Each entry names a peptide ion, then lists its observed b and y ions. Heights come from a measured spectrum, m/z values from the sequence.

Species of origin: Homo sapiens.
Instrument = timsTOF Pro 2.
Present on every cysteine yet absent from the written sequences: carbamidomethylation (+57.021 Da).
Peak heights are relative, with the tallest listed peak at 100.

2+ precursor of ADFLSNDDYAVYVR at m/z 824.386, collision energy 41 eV
picco 274.187 int. 55 "y2"; picco 334.140 int. 59 "b3"; picco 437.251 int. 28 "y3"; picco 536.319 int. 38 "y4"
picco 607.356 int. 40 "y5"; picco 648.299 int. 37 "b6"; picco 763.326 int. 34 "b7"; picco 885.446 int. 72 "y7"
picco 1000.473 int. 42 "y8"; picco 1114.516 int. 33 "y9"; picco 1201.548 int. 100 "y10"; picco 1211.521 int. 31 "b11"

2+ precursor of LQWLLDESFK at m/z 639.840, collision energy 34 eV
picco 242.150 int. 63 "b2"; picco 381.213 int. 35 "y3"; picco 428.229 int. 64 "b3"; picco 510.256 int. 36 "y4"
picco 625.283 int. 70 "y5"; picco 738.367 int. 31 "y6"; picco 851.451 int. 38 "y7"; picco 1037.530 int. 100 "y8"

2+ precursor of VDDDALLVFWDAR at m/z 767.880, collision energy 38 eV
picco 215.103 int. 100 "b2"; picco 246.156 int. 39 "y2"; picco 445.157 int. 50 "b4"; picco 516.194 int. 34 "b5"
picco 547.262 int. 26 "y4"; picco 629.278 int. 64 "b6"; picco 694.331 int. 56 "y5"; picco 793.399 int. 42 "y6"
picco 906.483 int. 67 "y7"; picco 1090.604 int. 16 "y9"

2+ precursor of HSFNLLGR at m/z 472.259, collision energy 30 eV
picco 345.224 int. 56 "y3"; picco 458.309 int. 43 "y4"; picco 572.352 int. 57 "y5"; picco 599.294 int. 42 "b5"
picco 719.420 int. 65 "y6"; picco 769.399 int. 13 "b7"; picco 806.452 int. 100 "y7"

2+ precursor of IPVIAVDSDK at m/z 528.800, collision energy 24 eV
picco 310.213 int. 58 "b3"; picco 423.297 int. 35 "b4"; picco 494.334 int. 29 "b5"; picco 563.267 int. 31 "y5"
picco 634.304 int. 100 "y6"; picco 747.388 int. 98 "y7"; picco 795.461 int. 26 "b8"; picco 943.509 int. 21 "y9"